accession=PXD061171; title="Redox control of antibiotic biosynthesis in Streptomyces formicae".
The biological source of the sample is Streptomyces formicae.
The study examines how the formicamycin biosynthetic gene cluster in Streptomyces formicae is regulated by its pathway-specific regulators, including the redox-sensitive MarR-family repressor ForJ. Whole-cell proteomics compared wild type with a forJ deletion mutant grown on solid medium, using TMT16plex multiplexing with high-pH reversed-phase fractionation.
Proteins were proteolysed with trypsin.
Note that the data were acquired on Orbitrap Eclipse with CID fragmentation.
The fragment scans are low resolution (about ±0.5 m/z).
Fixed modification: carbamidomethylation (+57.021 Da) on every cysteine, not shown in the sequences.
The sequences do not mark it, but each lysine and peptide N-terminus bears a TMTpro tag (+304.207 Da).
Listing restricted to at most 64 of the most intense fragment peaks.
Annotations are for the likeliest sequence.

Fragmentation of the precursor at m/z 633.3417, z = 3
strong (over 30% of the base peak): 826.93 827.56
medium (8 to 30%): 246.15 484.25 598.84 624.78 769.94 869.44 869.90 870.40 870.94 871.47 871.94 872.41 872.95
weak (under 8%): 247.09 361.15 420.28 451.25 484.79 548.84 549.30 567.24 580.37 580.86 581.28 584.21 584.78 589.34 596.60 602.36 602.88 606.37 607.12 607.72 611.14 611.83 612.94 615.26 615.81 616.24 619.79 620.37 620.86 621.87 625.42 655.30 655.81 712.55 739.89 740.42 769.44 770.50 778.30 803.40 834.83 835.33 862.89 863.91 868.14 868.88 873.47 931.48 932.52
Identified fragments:
b10^2	826.93
y2	246.15
b3^2	484.25
b9^2	769.44
y3	361.15
y9	931.48
y5	589.34
b1	420.28
y11^2	739.89
Peptide call: DKDEAAALDDAR, 99%
Modifications: only the fixed ones
Elemental formula: C67[13C]14H134N18[15N]4O29
Monoisotopic mass: 1897.0038 Da
Precursor error: -0.3 ppm
From protein: Lipoprotein (KY5_4663c, A0A291QDA6)
Residues: 90-101
Protein's organism: Streptomyces formicae
Neutral mass: 1897.003 Da